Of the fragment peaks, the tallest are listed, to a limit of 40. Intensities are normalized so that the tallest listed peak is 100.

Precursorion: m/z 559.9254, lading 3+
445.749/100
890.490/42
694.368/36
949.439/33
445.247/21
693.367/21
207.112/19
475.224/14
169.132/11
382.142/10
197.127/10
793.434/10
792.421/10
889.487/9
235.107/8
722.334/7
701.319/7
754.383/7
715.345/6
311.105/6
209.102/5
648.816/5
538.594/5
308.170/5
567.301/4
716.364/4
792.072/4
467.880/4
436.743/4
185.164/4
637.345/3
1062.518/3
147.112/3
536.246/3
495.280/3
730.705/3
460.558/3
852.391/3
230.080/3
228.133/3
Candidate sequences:
#1 AYM[+15.9949]YAIPHEYFEK - 99%
Modifications: oxidation on M3
Explained intensity: 29%
Bond coverage: 7 of 12
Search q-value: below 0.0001
Peak assignments: {"147.112": "y1", "207.112": "a2", "235.107": "b2", "382.142": "b3", "445.247": "internal-YAIP", "475.224": "y7(2+)", "536.246": "y12(3+)", "538.594": "p-CH4SO(3+)", "648.816": "y10(2+)", "722.334": "y11(2+)", "852.391": "y6", "949.439": "y7", "1062.518": "y8"}

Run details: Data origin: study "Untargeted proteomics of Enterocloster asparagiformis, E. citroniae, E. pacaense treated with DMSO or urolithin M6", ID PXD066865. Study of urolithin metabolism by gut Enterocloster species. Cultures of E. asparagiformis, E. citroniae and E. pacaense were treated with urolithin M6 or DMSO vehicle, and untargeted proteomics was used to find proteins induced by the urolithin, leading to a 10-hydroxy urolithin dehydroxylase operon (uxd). Conditions of this sample: material: cell lysate; treatment: vehicle (DMSO); time: 4 h. Proteolytic enzyme: trypsin. Note that the instrument was Orbitrap Fusion.